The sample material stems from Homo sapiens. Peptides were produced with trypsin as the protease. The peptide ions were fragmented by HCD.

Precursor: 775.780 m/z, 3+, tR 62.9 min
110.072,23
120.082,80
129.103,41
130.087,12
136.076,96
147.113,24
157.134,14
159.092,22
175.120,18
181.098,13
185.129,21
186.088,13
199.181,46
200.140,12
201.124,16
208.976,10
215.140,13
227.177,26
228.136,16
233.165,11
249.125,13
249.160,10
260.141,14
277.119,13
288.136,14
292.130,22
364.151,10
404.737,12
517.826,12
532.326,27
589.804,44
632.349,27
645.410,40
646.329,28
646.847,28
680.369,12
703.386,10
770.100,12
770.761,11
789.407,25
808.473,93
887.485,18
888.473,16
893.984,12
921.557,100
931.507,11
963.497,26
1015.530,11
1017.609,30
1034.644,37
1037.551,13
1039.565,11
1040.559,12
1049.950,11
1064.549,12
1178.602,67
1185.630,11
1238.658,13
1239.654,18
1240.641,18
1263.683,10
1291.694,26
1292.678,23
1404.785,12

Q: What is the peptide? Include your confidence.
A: YQDAIRVFANILLYIQRTK
Estimated probability: 99%
Competing matches: none in contention

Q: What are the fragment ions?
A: 120.082 [imm(F)] | 129.103 [y1-H2O] | 130.087 [y1-NH3] | 136.076 [imm(Y)] | 147.113 [y1] | 157.134 [internal AI-CO] | 185.129 [internal AI] | 186.088 [internal AN] | 199.181 [internal IL-CO] | 200.140 [internal NI-CO] | 227.177 [internal IL] | 228.136 [internal NI] | 292.130 [b2] | 404.737 [y6^2] | 517.826 [y8^2] | 532.326 [y4] | 589.804 [b10^2] | 645.410 [y5] | 770.100 [precursor-NH3^3] | 808.473 [y6] | 921.557 [y7] | 1017.609 [y17^2] | 1034.644 [y8] | 1064.549 [b9] | 1178.602 [b10] | 1291.694 [b11] | 1404.785 [b12]

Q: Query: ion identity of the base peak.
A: m/z 921.557: y7, the last 7 residues (LYIQRTK), charge 1+.

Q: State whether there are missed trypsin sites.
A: Count: 2. Location: after R6 and R17.

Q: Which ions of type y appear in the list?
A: y1, y4, y5, y6, y7, y8 and y17.